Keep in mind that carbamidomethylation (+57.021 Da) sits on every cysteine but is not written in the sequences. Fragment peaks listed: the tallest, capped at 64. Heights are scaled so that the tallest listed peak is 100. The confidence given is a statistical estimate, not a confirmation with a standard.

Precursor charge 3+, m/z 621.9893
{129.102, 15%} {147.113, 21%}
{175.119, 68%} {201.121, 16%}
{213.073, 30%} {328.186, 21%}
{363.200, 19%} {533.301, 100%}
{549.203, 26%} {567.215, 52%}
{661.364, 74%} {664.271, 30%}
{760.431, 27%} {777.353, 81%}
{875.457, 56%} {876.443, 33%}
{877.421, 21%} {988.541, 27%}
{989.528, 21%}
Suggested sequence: EHANDPIVLDVQGLSTR (prob. 99%)
Modifications: none | Elemental formula: C79H130N24O28 | Calculated mass: 1862.9486 Da | Error: -1.4 ppm | Share of listed intensity explained: 79% | Bond coverage: 10 of 16 | Neutral mass: 1862.946 Da | Order not fixed by the main ion series: E1-D5, G13-L14, S15-T16
Fragment annotation:
{129.102, 15%}(?) {147.113, 21%}(?)
{175.119, 68%}(y1) {201.121, 16%}(?)
{213.073, 30%}(?) {328.186, 21%}(internal VLD)
{363.200, 19%}(y3) {533.301, 100%}(y5)
{549.203, 26%}(b5-H2O) {567.215, 52%}(b5)
{661.364, 74%}(y6) {664.271, 30%}(b6)
{760.431, 27%}(y7) {777.353, 81%}(b7)
{875.457, 56%}(y8) {876.443, 33%}(?)
{877.421, 21%}(?) {988.541, 27%}(y9)
{989.528, 21%}(?)

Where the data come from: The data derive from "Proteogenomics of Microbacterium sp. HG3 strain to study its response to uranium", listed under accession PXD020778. The material is from Microbacterium sp. Recorded for this sample: strain: HG3. Cleavage enzyme: trypsin. Spectra from Q Exactive HF.